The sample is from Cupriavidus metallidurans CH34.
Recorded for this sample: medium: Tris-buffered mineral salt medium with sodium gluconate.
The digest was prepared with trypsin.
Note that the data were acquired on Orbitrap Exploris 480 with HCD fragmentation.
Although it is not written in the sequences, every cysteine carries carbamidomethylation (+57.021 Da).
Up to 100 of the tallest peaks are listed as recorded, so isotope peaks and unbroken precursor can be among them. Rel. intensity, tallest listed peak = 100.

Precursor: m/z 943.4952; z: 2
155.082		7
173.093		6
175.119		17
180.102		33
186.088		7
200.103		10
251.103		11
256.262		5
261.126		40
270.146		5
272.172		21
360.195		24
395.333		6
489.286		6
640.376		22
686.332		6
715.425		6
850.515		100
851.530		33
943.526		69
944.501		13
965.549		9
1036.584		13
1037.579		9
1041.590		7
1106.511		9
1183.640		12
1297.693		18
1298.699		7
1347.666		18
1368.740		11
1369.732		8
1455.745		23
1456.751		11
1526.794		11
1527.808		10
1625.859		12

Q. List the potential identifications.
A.
1. IM[+15.9949]VASANFADPLPTAVPR 0.99

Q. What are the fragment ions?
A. 155.082 is internal-TA-H2O | 173.093 is internal-TA | 175.119 is y(1) | 186.088 is internal-AN | 261.126 is b(2) | 270.146 is internal-PTA | 272.172 is y(2) | 360.195 is b(3) | 640.376 is y(6) | 850.515 is y(8) | 965.549 is y(9) | 1036.584 is y(10) | 1037.579 is y(10) isotope | 1183.640 is y(11) | 1297.693 is y(12) | 1298.699 is y(12) isotope | 1368.740 is y(13) | 1369.732 is y(13) isotope | 1455.745 is y(14) | 1456.751 is y(14) isotope | 1526.794 is y(15) | 1527.808 is y(15) isotope | 1625.859 is y(16)

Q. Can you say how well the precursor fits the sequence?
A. The error is -0.5 ppm, given a calculated m/z of 943.4957.

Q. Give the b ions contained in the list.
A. b2 and b3.